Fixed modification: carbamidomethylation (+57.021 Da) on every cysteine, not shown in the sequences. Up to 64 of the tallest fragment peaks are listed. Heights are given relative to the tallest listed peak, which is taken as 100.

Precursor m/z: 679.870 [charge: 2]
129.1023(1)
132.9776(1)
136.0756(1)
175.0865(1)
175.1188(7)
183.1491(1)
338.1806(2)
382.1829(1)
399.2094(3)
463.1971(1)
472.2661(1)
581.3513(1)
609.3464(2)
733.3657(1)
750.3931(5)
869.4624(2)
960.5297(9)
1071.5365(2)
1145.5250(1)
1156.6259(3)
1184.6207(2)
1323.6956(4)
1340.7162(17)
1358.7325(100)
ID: QNRPIPYW[Oxidation]IR (0.90)
Modified residues: oxidation on W8 | Elemental formula: C63H95N19O15 | Intensity explained: 83% | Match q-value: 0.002 | Observed mass: 1357.725 Da | Stretches of unproven order: Q1-R3, P4-I5, P6-Y7
Peak labels:
* 1358.7325 = parent
* 960.5297 = y7
* 175.1188 = y1
* 750.3931 = y5
* 1156.6259 = a9
* 399.2094 = b3
* 609.3464 = b5
* 869.4624 = b7
* 1071.5365 = b8
* 1184.6207 = b9
* 472.2661 = y3-H2O
* 382.1829 = b3-NH3
* 733.3657 = y5-NH3
* 463.1971 = int. PYW[Oxidation]
* 136.0756 = immonium Y
* 581.3513 = a5

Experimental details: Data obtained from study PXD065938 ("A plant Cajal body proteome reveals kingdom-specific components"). The sample originates from Nicotiana benthamiana. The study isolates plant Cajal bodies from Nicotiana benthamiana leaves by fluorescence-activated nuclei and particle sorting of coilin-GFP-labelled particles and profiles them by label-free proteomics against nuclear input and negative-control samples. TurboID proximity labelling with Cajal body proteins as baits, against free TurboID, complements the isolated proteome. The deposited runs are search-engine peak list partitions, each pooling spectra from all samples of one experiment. The sample: material: leaf; extract: streptavidin-enriched biotinylated proteins; treatment: biotin labelling; method: Q Exactive HF, top7; pooled peak list. Digestion protease: trypsin. The peak lists were processed by MaxQuant, which moves fragments of known charge to their 1+ m/z.